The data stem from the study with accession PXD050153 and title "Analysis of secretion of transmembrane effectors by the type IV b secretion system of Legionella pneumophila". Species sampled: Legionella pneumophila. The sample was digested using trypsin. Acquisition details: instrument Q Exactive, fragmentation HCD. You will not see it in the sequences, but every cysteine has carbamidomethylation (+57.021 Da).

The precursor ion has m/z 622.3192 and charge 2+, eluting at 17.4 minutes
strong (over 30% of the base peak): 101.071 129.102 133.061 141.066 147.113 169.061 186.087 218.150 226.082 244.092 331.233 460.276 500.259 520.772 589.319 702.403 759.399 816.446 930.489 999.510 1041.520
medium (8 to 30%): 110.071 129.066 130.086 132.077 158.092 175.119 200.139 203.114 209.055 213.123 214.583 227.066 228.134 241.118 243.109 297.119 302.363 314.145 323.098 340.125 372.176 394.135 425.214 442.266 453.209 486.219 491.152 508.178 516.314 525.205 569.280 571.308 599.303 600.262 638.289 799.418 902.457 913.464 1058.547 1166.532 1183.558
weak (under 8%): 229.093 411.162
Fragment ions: 147.113 = y1 +K | 218.150 = y2 +A | 331.233 = y3 +I | 460.276 = y4 +E | 589.319 = y5 +E | 702.403 = y6 +L | 816.446 = y7 +N | 930.489 = y8 +N | 1058.547 = y9 +Q | 186.087 = b2 +AN | 314.145 = b3 +Q | 129.102 = y1-H2O | 130.086 = y1-NH3 | 200.139 = y2-H2O | 442.266 = y4-H2O | 571.308 = y5-H2O | 799.418 = y7-NH3 | 913.464 = y8-NH3 | 1041.520 = y9-NH3 | 520.772 = y9-H2O++ | 169.061 = b2-NH3 | 297.119 = b3-NH3 | 411.162 = b4-NH3 | 525.205 = b5-NH3 | 638.289 = b6-NH3 | 158.092 = a2 | 228.134 = internal NL | 229.093 = internal NN | 243.109 = internal NQ | 372.176 = internal LEE | 486.219 = internal NLEE | 101.071 = imm Q
Match: ANQNNLEEIAK 0.99
Chemical formula: C51H86N16O20
Theoretical neutral mass: 1242.6204 Da
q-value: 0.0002
Cleavage: one end was not made by the enzyme
Residues whose order the peaks leave open: A1-N2